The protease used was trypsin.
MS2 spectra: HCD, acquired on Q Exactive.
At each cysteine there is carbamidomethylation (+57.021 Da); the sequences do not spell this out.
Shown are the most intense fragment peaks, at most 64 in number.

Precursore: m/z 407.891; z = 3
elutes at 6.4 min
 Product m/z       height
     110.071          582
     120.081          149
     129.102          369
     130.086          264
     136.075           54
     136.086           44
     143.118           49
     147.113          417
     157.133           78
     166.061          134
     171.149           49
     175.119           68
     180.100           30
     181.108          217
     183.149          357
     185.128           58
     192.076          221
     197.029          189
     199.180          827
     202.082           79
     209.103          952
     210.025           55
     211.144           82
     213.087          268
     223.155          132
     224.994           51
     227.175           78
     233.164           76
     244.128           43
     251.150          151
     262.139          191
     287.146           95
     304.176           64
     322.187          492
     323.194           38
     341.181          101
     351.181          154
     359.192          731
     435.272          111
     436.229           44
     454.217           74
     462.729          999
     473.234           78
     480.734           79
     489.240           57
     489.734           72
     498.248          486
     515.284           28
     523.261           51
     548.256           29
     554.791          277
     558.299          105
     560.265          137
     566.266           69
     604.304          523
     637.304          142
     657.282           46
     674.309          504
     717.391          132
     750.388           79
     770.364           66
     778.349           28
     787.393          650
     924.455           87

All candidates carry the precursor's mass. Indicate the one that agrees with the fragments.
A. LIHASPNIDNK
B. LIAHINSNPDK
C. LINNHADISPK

LIAHINSNPDK, option B.

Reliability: 99%
Peak assignments: 147.113 y1; 262.139 y2; 359.192 y3; 180.100 y3^2+; 473.234 y4; 560.265 y5; 674.309 y6; 787.393 y7; 924.455 y8; 462.729 y8^2+; 498.248 y9^2+; 554.791 y10^2+; 227.175 b2; 435.272 b4; 129.102 y1-H2O; 130.086 y1-NH3; 244.128 y2-H2O; 341.181 y3-H2O; 657.282 y6-NH3; 770.364 y7-NH3; 454.217 y8-NH3^2+; 489.240 y9-H2O^2+; 489.734 y9-NH3^2+; 199.180 a2; 157.133 internal-IA-CO; 181.108 internal-AH-CO; 185.128 internal-IA; 202.082 internal-NS; 209.103 internal-AH; 213.087 internal-PD; 223.155 internal-HI-CO; 251.150 internal-HI; 322.187 internal-IAH; 436.229 internal-AHIN; 110.071 Imm-H